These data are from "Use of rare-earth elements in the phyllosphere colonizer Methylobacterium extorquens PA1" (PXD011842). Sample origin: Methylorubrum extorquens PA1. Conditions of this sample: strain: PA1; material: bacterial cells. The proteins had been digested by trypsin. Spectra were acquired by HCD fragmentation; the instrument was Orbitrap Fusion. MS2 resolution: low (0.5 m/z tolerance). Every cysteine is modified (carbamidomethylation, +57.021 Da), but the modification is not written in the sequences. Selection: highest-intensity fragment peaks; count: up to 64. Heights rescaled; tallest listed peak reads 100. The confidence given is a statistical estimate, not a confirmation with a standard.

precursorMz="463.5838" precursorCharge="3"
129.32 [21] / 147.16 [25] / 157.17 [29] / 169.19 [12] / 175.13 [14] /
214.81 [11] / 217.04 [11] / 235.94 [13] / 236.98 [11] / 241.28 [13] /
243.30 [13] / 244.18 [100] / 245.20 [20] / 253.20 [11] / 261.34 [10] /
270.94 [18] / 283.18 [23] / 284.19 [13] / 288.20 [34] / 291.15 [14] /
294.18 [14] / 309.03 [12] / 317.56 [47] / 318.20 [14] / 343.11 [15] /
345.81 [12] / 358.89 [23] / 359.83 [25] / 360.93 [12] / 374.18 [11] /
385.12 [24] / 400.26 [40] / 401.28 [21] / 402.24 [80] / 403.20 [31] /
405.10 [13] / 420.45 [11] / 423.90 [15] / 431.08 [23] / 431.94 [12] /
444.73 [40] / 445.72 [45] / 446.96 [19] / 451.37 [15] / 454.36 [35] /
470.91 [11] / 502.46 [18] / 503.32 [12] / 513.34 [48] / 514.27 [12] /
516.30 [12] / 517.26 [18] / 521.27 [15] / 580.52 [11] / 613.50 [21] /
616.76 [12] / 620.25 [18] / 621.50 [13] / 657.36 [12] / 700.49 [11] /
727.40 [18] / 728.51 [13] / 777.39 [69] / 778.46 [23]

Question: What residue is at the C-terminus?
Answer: Lysine, K.

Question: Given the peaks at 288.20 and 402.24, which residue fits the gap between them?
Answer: Delta = 114.04; match: asparagine (N) (residue mass 114.04).

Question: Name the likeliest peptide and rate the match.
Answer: MRNPYDVLGVPK (confident, 99%)

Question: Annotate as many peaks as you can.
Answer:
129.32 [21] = unassigned / 147.16 [25] = y1 / 157.17 [29] = unassigned / 169.19 [12] = unassigned / 175.13 [14] = unassigned /
214.81 [11] = unassigned / 217.04 [11] = unassigned / 235.94 [13] = unassigned / 236.98 [11] = unassigned / 241.28 [13] = unassigned /
243.30 [13] = unassigned / 244.18 [100] = y2 / 245.20 [20] = unassigned / 253.20 [11] = unassigned / 261.34 [10] = unassigned /
270.94 [18] = unassigned / 283.18 [23] = unassigned / 284.19 [13] = unassigned / 288.20 [34] = b2 / 291.15 [14] = unassigned /
294.18 [14] = unassigned / 309.03 [12] = unassigned / 317.56 [47] = unassigned / 318.20 [14] = unassigned / 343.11 [15] = unassigned /
345.81 [12] = unassigned / 358.89 [23] = unassigned / 359.83 [25] = unassigned / 360.93 [12] = unassigned / 374.18 [11] = unassigned /
385.12 [24] = unassigned / 400.26 [40] = y4 / 401.28 [21] = unassigned / 402.24 [80] = b3 / 403.20 [31] = unassigned /
405.10 [13] = unassigned / 420.45 [11] = unassigned / 423.90 [15] = unassigned / 431.08 [23] = unassigned / 431.94 [12] = unassigned /
444.73 [40] = unassigned / 445.72 [45] = y8^2+ / 446.96 [19] = unassigned / 451.37 [15] = unassigned / 454.36 [35] = unassigned /
470.91 [11] = unassigned / 502.46 [18] = unassigned / 503.32 [12] = unassigned / 513.34 [48] = y5 / 514.27 [12] = y5 M+1 /
516.30 [12] = unassigned / 517.26 [18] = unassigned / 521.27 [15] = unassigned / 580.52 [11] = unassigned / 613.50 [21] = unassigned /
616.76 [12] = unassigned / 620.25 [18] = unassigned / 621.50 [13] = unassigned / 657.36 [12] = unassigned / 700.49 [11] = unassigned /
727.40 [18] = y7 / 728.51 [13] = unassigned / 777.39 [69] = b6 / 778.46 [23] = b6 M+1

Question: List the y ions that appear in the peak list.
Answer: y1, y2, y4, y5, y7 and y8.

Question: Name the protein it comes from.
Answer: DnaJ domain-containing protein (KEC54_24030, A0A2N9AKA5), residues 1 to 12.